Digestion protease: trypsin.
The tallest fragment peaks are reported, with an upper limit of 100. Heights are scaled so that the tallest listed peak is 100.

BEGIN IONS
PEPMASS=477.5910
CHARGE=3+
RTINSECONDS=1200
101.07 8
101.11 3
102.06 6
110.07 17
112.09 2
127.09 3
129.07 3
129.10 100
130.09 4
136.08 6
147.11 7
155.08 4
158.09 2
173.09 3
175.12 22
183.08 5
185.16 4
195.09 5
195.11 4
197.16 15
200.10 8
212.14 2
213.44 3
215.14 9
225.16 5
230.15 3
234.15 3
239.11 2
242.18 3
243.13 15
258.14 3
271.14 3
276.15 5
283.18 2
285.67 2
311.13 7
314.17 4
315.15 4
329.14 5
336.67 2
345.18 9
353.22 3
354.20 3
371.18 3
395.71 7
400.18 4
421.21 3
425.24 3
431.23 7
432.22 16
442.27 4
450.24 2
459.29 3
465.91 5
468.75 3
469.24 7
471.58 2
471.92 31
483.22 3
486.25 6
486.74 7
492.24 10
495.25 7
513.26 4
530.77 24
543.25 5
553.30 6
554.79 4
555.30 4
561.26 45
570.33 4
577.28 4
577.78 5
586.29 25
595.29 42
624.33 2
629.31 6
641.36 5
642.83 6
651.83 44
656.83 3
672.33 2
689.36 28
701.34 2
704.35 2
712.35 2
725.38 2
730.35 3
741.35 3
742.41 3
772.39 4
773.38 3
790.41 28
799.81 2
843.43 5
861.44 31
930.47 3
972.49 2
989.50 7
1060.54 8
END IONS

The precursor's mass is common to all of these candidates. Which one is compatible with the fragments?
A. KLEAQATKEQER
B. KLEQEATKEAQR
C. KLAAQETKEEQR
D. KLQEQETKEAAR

A; KLEAQATKEQER. Matched b and y fragment ions: 21 for A, 6 for B, 12 for C and 5 for D.

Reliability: 99%
What each peak is: {"Imm-Q": 101.07, "a1": 101.11, "Imm-E": 102.06, "Imm-R-17": 112.09, "internal AT-18": 155.08, "y1-17": 158.09, "internal AT": 173.09, "y1": 175.12, "internal AQ": 200.10, "internal TK-18": 212.14, "internal LE-28": 215.14, "b2-17": 225.16, "internal TK": 230.15, "b2": 242.18, "internal LE": 243.13, "internal KE": 258.14, "internal AQA": 271.14, "b5^2+": 285.67, "internal EAQ-18": 311.13, "internal LEA": 314.17, "internal EAQ": 329.14, "y5-17^2+": 336.67, "y5^2+": 345.18, "b3-18": 353.22, "b3-17": 354.20, "y6^2+": 395.71, "internal EAQA": 400.18, "b4-17": 425.24, "y7^2+": 431.23, "y3": 432.22, "b4": 442.27, "parent-18^3+": 471.58, "parent-17^3+": 471.92, "y8-18^2+": 486.25, "y8-17^2+": 486.74, "y8^2+": 495.25, "y9^2+": 530.77, "y4-18": 543.25, "b5-17": 553.30, "b10-18^2+": 555.30, "y4": 561.26, "b5": 570.33, "y10-18^2+": 586.29, "y10^2+": 595.29, "b6-17": 624.33, "b6": 641.36, "y11-18^2+": 642.83, "y11^2+": 651.83, "y5-17": 672.33, "y5": 689.36, "b7-17": 725.38, "b7": 742.41, "y6-18": 772.39, "y6-17": 773.38, "y6": 790.41, "y7-18": 843.43, "y7": 861.44, "y8": 989.50, "y9": 1060.54}